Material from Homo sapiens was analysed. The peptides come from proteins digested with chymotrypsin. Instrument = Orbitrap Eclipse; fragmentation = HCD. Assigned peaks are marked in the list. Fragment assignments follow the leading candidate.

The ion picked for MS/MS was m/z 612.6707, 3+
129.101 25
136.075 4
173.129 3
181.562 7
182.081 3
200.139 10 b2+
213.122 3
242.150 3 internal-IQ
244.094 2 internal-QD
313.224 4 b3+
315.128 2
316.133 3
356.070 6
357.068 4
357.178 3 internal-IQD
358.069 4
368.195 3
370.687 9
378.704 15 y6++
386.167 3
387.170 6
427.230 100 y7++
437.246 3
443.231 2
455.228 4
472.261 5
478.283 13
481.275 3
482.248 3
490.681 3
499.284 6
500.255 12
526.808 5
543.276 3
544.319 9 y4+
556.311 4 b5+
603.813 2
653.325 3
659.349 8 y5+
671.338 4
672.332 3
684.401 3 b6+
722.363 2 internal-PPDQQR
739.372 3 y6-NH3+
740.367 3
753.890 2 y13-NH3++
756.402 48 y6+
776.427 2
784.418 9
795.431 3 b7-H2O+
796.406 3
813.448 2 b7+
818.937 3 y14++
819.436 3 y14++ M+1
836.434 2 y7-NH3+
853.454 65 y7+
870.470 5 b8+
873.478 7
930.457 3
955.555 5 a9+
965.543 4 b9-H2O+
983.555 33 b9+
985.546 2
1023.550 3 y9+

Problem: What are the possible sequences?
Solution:
1. AKIQDKEGIPPDQQRL (prob. 99%)

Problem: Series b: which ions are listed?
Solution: b2, b3, b5, b6, b7, b8 and b9.

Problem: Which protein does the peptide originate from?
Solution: Ubiquitin-ribosomal protein eL40 fusion protein (UBA52, P62987), residues 28 to 43 (other genes whose proteins hold it: 3).